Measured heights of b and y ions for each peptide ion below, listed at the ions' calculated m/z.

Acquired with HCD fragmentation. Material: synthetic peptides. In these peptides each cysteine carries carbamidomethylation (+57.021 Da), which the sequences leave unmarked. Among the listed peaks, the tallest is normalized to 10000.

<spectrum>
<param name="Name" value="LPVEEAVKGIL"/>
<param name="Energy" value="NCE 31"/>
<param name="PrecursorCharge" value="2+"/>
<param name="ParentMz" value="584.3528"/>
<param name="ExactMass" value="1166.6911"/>
<MZ>132.10 211.14 245.19 302.21 310.21 430.30 433.75 439.26 462.26 479.28 518.81 527.81 529.37 568.30 600.41 639.33 729.45 738.40 858.49 866.50 923.52 957.56 1036.60 1054.61</MZ>
<y>1114 3643 496 133 1052 3030 186 1089 2542 164 1135 10000 1019 696 1204 1256 1803 1246 4922 445 2333 2883 347 924</y>
<label>"y_1" "b_2" "y_2" "y_3" "b_3" "y_4" "b_8++" "b_4" "b_9++" "y_9++" "b_10++" "y_10++" "y_5" "b_5" "y_6" "b_6" "y_7" "b_7" "y_8" "b_8" "b_9" "y_9" "b_10" "y_10"</label>
</spectrum>

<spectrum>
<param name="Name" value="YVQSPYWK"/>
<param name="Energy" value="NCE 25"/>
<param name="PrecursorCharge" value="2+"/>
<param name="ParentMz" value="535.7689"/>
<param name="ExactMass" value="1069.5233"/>
<MZ>147.11 263.14 297.16 333.19 391.20 404.70 454.24 478.23 496.26 575.28 593.31 680.34 738.35 808.40 907.47 924.43</MZ>
<y>442 4294 234 428 1170 811 471 243 174 27 1357 3564 99 10000 943 191</y>
<label>"y_1" "b_2" "y_4++" "y_2" "b_3" "y_6++" "y_7++" "b_4" "y_3" "b_5" "y_4" "y_5" "b_6" "y_6" "y_7" "b_7"</label>
</spectrum>

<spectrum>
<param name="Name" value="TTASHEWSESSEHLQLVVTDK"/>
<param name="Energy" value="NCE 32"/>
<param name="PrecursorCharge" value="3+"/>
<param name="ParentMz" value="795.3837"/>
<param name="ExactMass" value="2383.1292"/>
<MZ>147.11 203.10 262.14 363.19 462.26 498.23 526.81 561.32 627.27 674.41 678.36 735.30 791.84 802.47 813.35 855.87 879.44 900.38 912.41 915.55 943.96 961.95 1011.48 1012.49 1029.43 1052.61 1056.01 1091.52 1116.46 1119.52 1332.53 1355.72</MZ>
<y>9243 2583 6606 10000 5205 1932 2859 2235 4917 2581 2096 5610 3259 4011 1914 7715 3750 1110 5620 4258 3862 3098 2103 2101 1227 1348 1190 1392 1105 854 2610 2693</y>
<label>"y_1" "b_2" "y_2" "y_3" "y_4" "b_5" "y_9++" "y_5" "b_6" "y_6" "y_12++" "b_13++" "b_14++" "y_7" "b_7" "b_15++" "y_15++" "b_8" "b_16++" "y_8" "y_16++" "b_17++" "b_18++" "y_17++" "b_9" "y_9" "y_18++" "y_19++" "b_10" "b_20++" "b_12" "y_12"</label>
</spectrum>

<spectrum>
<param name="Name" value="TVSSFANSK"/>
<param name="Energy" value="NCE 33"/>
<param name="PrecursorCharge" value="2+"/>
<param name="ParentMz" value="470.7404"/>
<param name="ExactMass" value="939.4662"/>
<MZ>147.11 201.12 234.14 283.65 288.16 327.17 348.19 419.22 566.29 593.29 653.33 740.36 839.43</MZ>
<y>802 3044 1270 73 166 47 2310 2122 1709 108 1411 10000 282</y>
<label>"y_1" "b_2" "y_2" "y_5++" "b_3" "y_6++" "y_3" "y_4" "y_5" "b_6" "y_6" "y_7" "y_8"</label>
</spectrum>

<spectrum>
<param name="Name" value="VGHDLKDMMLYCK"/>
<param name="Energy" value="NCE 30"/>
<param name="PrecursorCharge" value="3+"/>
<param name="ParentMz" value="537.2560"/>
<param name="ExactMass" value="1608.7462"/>
<MZ>147.11 157.10 292.15 294.16 307.14 325.68 357.67 383.20 409.18 423.19 448.72 470.21 514.24 522.27 544.75 570.78 583.29 601.29 650.36 652.31 658.81 714.33 727.34 755.85 765.39 845.37 896.43 960.40 1027.47 1088.49 1140.55 1201.58 1316.60</MZ>
<y>2497 909 497 2265 7245 1099 498 3563 3992 1408 2558 8743 1131 2830 1625 1132 10000 2750 854 263 3586 7481 2763 6614 1546 2976 1389 3630 852 745 471 496 515</y>
<label>"y_1" "b_2" "y_4++" "b_3" "y_2" "b_6++" "y_5++" "b_7++" "b_4" "y_6++" "b_8++" "y_3" "b_9++" "b_5" "y_8++" "b_10++" "y_4" "y_9++" "b_6" "b_11++" "y_10++" "y_5" "y_11++" "y_12++" "b_7" "y_6" "b_8" "y_7" "b_9" "y_8" "b_10" "y_9" "y_10"</label>
</spectrum>

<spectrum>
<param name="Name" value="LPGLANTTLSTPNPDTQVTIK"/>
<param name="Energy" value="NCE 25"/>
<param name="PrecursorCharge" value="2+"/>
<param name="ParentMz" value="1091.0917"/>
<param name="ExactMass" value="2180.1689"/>
<MZ>268.17 361.24 381.25 452.29 588.37 667.38 689.42 881.51 901.50 968.54 1034.55 1069.59 1112.59 1213.64 1280.68 1300.67 1413.76 1514.81 1615.85 1721.87 1729.90 1800.93</MZ>
<y>1255 2795 953 2062 952 1060 1092 2825 2493 1215 2539 2893 10000 2561 2013 5195 3184 3281 1099 995 2185 1345</y>
<label>"b_3" "y_3" "b_4" "b_5" "y_5" "b_7" "y_6" "b_9" "y_8" "b_10" "y_20++" "b_11" "y_10" "y_11" "b_13" "y_12" "y_13" "y_14" "y_15" "b_17" "y_16" "y_17"</label>
</spectrum>

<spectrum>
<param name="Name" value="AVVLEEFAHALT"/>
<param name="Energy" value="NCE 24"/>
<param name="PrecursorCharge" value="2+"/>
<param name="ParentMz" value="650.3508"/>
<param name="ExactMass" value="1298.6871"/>
<MZ>120.07 171.11 233.15 270.18 304.19 383.27 441.25 459.22 498.76 512.31 515.76 534.28 565.30 590.82 641.35 659.35 788.39 859.46 917.44 996.51 1030.52 1067.55 1129.59 1180.64</MZ>
<y>2788 8564 964 10000 140 2773 1569 209 4722 2240 812 5747 2174 748 6074 1772 3394 470 6826 995 7109 8457 4456 2537</y>
<label>"y_1" "b_2" "y_2" "b_3" "y_3" "b_4" "y_4" "y_8++" "b_9++" "b_5" "y_9++" "b_10++" "y_10++" "b_11++" "b_6" "y_6" "y_7" "b_8" "y_8" "b_9" "y_9" "b_10" "y_10" "b_11"</label>
</spectrum>